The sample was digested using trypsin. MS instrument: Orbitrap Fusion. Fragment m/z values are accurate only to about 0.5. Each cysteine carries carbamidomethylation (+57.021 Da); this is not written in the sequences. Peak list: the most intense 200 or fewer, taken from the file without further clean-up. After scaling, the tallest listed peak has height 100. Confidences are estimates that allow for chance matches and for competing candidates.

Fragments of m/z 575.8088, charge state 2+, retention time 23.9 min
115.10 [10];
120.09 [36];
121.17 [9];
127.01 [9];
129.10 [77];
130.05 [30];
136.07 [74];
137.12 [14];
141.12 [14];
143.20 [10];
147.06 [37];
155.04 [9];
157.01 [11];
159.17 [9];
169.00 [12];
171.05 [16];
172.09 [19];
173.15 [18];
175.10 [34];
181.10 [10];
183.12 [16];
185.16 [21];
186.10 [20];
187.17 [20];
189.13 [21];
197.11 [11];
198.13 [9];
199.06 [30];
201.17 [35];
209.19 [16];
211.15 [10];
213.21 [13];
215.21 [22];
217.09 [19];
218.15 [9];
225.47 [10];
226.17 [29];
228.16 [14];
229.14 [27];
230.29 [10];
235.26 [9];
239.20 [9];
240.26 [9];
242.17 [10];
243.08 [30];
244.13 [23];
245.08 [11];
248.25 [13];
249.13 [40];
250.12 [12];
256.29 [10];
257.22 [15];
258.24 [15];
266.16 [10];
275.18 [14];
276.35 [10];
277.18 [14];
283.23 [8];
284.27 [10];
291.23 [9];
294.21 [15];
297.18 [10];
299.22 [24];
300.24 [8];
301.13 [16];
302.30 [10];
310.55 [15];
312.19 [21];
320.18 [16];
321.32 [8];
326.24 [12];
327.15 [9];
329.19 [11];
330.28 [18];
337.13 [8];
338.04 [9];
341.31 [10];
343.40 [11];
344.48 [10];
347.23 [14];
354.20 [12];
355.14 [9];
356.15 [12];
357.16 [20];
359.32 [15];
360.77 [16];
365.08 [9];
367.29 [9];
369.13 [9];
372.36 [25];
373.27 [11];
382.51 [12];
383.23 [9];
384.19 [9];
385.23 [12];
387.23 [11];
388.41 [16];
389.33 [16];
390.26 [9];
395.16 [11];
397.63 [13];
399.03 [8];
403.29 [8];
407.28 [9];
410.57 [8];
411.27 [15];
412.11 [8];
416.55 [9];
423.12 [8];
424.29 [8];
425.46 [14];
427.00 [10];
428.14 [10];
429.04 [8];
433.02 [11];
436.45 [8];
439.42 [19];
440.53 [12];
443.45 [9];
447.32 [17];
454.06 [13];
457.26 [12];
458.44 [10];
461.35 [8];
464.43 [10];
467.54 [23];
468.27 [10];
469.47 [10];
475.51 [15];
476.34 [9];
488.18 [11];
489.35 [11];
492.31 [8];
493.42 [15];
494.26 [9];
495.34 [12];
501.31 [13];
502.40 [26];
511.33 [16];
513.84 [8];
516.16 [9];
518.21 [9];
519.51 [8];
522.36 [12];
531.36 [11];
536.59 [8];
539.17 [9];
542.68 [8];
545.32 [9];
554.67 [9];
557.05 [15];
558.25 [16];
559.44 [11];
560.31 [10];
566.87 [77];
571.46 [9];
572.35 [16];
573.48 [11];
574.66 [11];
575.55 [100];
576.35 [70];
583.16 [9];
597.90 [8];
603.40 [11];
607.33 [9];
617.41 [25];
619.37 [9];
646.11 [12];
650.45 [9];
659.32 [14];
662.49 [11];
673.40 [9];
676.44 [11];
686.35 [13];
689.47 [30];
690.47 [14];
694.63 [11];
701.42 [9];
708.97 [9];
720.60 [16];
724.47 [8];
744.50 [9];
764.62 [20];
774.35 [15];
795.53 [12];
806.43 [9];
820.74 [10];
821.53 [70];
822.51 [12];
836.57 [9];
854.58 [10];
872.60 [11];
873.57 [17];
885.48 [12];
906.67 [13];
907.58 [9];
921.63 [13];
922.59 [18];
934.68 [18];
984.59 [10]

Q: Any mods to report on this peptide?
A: Negative.

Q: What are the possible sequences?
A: ESLGFDLNKK - secure

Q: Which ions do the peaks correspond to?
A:
129.10,y1-H2O
566.87,parent-H2O++
821.53,y7
147.06,y1
120.09,imm. F
199.06,b2-H2O
502.40,y4
617.41,y5
189.13,a2
312.19,b3-H2O
764.62,y6
217.09,b2
330.28,b3
934.68,y8
389.33,y3
275.18,y2
822.51,y7 isotope
387.23,b4